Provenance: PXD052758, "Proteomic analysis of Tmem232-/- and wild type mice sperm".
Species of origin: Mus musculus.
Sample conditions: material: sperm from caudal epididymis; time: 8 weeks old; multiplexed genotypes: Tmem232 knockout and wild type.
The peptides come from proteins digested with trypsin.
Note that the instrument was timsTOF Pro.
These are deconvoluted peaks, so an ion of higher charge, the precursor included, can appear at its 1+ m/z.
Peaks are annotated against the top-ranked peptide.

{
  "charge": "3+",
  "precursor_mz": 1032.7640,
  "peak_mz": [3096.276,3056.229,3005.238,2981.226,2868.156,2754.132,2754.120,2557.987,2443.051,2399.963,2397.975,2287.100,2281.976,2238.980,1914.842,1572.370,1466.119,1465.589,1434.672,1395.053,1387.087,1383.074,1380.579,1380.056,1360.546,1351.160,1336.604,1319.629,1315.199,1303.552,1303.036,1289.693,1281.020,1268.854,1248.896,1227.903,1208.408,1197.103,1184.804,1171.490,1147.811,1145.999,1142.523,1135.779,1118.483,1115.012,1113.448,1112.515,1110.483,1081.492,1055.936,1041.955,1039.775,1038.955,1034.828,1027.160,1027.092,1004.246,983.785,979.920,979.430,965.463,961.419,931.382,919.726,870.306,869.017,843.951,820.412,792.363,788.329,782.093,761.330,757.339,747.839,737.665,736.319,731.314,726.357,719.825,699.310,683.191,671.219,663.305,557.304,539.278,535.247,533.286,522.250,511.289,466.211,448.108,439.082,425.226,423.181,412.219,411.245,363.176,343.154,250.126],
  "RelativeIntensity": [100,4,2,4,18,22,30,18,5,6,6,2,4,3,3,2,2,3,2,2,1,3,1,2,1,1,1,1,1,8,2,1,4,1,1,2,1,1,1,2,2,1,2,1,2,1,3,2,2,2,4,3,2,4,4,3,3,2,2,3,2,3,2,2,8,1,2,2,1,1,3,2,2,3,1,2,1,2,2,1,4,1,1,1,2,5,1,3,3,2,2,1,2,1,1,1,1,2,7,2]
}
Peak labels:
y4 533.286
y17^2 1055.936
y18^2 1113.448
y20 2397.975
y21 2557.987
y23 2754.120
b5 539.278
b6 699.310
b11 1171.490
b4-17 423.181
b5-17 522.250
p-17^3 1027.092
p 3096.276
Candidate peptides:
  NLN[+0.9840]PVC[+57.0215]GDDGQTYSNPC[+57.0215]MLC[+57.0215]HENLMR 0.45
  N[+0.9840]LNPVC[+57.0215]GDDGQTYSNPC[+57.0215]MLC[+57.0215]HENLMR 0.30
Precursor neutral mass: 3095.270 Da